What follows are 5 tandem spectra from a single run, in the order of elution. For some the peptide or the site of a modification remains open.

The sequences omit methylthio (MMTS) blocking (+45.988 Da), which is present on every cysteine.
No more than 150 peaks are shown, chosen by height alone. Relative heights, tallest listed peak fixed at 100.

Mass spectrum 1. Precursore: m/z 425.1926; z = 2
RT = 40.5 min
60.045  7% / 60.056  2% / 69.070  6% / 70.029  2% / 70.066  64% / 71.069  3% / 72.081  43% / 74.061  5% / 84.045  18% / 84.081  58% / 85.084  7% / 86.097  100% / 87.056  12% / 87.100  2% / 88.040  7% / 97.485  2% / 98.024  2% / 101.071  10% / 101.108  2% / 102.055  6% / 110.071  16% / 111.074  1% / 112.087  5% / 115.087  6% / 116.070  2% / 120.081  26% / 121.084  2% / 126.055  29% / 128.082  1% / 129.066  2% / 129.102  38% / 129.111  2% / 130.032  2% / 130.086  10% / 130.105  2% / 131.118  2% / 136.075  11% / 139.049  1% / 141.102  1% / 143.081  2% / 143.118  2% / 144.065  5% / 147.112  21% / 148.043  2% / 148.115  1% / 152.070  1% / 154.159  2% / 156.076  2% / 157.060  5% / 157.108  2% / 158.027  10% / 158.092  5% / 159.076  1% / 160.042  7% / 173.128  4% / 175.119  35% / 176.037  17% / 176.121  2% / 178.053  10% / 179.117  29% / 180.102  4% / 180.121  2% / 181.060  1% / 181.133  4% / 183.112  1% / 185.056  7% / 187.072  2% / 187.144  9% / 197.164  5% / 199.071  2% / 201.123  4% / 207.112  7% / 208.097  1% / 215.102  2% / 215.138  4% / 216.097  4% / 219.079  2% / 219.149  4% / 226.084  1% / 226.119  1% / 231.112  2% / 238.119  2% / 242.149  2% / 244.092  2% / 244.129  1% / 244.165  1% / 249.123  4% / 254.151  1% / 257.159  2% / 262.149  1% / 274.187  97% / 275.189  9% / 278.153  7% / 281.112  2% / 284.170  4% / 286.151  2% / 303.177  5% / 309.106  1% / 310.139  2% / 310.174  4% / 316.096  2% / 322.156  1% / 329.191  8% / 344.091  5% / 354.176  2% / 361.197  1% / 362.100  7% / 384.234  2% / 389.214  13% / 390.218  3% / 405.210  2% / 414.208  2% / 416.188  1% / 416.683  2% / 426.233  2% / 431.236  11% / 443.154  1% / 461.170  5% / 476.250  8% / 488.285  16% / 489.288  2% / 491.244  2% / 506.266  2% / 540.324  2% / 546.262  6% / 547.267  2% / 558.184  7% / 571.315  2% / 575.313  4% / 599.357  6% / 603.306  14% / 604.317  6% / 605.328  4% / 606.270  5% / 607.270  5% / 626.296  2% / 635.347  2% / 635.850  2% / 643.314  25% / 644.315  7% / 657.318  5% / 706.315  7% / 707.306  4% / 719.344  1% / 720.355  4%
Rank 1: unidentified

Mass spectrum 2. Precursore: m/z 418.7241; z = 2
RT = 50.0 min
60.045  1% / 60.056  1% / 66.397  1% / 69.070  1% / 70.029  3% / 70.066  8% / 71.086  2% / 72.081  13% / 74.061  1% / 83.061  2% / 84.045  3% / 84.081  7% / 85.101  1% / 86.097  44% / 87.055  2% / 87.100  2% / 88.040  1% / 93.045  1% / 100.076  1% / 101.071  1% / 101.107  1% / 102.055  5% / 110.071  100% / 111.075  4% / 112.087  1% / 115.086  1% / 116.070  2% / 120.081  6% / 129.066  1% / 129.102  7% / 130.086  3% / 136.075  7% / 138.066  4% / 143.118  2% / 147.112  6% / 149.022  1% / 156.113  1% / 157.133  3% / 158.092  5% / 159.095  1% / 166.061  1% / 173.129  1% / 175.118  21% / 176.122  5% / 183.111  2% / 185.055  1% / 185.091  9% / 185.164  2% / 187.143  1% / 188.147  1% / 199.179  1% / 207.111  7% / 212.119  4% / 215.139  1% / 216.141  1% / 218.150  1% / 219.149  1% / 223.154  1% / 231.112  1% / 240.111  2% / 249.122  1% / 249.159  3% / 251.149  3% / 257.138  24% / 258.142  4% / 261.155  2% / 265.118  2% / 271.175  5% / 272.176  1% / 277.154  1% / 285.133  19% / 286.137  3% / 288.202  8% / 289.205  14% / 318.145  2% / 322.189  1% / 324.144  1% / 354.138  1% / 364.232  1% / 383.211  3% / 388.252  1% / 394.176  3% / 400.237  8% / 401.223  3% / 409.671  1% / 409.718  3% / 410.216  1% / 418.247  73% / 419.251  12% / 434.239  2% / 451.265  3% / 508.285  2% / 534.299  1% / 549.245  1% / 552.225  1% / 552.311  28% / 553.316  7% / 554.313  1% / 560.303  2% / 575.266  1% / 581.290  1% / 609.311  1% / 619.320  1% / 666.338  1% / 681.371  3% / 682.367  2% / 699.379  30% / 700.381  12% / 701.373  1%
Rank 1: HINPNNK
Reliability: long shot, 30%
Peak identities:
m/z 70.066: P immonium
m/z 84.081: K-NH3 immonium
m/z 86.097: L/I immonium
m/z 87.055: N immonium
m/z 87.100: L/I immonium 13C
m/z 101.107: K immonium
m/z 110.071: H immonium
m/z 111.075: H immonium 13C
m/z 129.102: y(1)-H2O
m/z 130.086: y(1)-NH3
m/z 147.112: y(1)
m/z 223.154: a(2)
m/z 251.149: b(2)
m/z 261.155: y(2)
m/z 285.133: y(5)-NH3²⁺
m/z 409.718: prec-H2O²⁺
m/z 410.216: prec-H2O²⁺ 13C
m/z 699.379: y(6)
m/z 700.381: y(6) 13C

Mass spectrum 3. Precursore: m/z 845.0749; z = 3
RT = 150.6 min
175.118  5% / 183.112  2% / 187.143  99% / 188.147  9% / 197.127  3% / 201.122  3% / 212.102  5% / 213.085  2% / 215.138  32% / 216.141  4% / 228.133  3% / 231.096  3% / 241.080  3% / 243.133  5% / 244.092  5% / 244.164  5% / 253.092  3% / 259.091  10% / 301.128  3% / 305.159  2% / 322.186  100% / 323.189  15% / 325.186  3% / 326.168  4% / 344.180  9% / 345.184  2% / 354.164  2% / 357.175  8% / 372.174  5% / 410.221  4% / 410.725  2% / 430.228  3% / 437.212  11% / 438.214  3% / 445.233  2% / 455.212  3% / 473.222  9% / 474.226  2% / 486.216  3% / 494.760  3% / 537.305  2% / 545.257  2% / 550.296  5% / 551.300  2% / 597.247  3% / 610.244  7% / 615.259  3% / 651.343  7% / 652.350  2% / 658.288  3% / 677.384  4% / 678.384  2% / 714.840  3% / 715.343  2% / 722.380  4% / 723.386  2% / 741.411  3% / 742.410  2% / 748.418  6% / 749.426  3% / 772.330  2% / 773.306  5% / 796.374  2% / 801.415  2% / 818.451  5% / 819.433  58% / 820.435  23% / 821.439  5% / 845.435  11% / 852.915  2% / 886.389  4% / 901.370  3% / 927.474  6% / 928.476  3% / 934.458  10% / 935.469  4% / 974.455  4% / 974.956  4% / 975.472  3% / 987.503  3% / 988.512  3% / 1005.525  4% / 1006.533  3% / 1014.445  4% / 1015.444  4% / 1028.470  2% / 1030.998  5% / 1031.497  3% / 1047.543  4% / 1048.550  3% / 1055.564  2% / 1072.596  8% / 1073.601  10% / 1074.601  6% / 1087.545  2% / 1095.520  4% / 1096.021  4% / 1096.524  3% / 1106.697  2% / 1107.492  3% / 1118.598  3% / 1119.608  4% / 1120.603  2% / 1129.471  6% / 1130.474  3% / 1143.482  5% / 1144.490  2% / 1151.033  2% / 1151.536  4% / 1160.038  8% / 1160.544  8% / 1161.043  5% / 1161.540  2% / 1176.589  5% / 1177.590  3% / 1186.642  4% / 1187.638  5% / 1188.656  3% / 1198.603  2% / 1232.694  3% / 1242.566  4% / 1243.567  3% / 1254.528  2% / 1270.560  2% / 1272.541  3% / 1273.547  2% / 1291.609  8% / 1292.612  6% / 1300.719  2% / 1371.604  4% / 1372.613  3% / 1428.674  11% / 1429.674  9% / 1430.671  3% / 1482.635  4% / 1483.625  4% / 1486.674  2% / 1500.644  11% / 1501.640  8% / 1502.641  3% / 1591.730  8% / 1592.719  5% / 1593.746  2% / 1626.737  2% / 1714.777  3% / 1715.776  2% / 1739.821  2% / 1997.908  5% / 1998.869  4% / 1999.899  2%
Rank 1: no reliable match

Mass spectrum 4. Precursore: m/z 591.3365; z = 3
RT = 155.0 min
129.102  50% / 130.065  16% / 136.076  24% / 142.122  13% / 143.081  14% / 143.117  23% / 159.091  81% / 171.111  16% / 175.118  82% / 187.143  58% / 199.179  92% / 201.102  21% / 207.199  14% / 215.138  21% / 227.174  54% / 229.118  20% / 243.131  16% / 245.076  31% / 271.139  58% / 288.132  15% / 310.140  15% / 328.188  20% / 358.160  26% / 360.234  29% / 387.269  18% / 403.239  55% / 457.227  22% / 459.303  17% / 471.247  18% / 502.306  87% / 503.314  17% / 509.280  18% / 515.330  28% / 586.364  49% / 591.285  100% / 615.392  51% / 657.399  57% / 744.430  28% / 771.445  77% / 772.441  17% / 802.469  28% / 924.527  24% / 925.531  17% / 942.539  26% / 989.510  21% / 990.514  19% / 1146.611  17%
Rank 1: unassigned
Some peaks fit a peptide that may have been co-isolated: AAQLLTWSMNAAQLVR (3+, m/z 591.65): b(2) 143.081, y(1) 175.118, b(3) 271.139, y(3) 387.269, y(4) 515.330, y(5) 586.364, y(7) 771.445

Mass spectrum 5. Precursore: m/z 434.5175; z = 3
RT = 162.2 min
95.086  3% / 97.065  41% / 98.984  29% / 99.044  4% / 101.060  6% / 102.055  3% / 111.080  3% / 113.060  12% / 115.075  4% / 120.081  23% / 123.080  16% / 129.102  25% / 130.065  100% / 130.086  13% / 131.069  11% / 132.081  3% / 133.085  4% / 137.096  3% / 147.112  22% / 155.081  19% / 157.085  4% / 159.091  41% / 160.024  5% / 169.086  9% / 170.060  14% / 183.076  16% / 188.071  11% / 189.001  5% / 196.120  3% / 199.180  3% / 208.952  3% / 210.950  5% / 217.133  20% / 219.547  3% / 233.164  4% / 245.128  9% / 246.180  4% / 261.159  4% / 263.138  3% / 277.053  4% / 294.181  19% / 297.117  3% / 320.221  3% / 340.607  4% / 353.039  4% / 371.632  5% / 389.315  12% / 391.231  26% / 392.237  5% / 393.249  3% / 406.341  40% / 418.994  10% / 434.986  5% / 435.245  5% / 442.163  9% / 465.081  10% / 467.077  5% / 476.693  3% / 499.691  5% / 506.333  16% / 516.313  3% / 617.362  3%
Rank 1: no confident match

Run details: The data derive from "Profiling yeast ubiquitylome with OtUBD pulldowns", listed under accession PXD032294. The sample was prepared from Saccharomyces cerevisiae. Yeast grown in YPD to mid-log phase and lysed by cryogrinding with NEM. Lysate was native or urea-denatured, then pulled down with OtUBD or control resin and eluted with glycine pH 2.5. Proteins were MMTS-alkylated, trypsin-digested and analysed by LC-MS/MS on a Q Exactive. Recorded for this sample: material: whole cell lysate, affinity pulldown eluate; medium: YPD; time: mid-exponential phase. The digestion used trypsin. MS/MS acquired on Q Exactive.